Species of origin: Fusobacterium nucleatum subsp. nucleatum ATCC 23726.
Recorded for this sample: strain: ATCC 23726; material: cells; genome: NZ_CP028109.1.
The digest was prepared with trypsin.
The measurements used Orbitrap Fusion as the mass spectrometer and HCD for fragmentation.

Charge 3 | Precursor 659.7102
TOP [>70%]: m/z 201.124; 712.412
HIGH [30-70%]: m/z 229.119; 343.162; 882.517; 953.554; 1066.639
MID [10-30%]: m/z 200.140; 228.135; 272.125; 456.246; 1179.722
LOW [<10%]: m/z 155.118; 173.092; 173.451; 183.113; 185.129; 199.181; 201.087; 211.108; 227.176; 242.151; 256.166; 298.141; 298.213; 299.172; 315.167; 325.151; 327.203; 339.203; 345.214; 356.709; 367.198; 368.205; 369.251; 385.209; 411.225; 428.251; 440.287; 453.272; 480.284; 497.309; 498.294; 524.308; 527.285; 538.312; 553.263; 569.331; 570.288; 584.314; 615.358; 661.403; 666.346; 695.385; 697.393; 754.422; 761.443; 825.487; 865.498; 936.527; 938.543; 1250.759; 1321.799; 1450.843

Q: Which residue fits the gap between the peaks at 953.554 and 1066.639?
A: Between the peaks lies a gap of 113.085, matching leucine or isoleucine (L/I), for which the residue mass is 113.084.

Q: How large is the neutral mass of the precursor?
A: The calculation (m/z − 1.00728) × 3 returns 1976.109 Da.

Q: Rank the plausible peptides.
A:
- DLNIAEAALLAGIPNRPTK (prob. 99%)

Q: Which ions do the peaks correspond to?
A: 201.124 = a2; 712.412 = y6; 953.554 = y9; 882.517 = y8; 343.162 = b3; 1066.639 = y10; 229.119 = b2; 272.125 = int. AEA; 200.140 = int. LN-CO; 456.246 = b4; 1179.722 = y11; 228.135 = int. LN; 201.087 = int. AE; 695.385 = y6-NH3; 256.166 = int. AAL; 385.209 = int. IAEA; 1250.759 = y12; 368.205 = int. PNR; 428.251 = a4; 761.443 = y15 2+; 315.167 = a3; 185.129 = int. IA; 1321.799 = y13; 325.151 = b3-H2O; 369.251 = int. AALL; 356.709 = y6 2+; 345.214 = y3; 242.151 = int. LAG; 299.172 = int. NIA; 199.181 = int. LL-CO; 327.203 = y3-H2O; 936.527 = y9-NH3; 527.285 = b5; 227.176 = int. LL; 615.358 = y5; 661.403 = y13 2+; 1450.843 = y14; 298.213 = int. ALL; 211.108 = b2-H2O; 173.092 = int. AE-CO; 339.203 = int. AGIP

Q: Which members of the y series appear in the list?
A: y3, y5, y6, y8, y9, y10, y11, y12, y13, y14 and y15.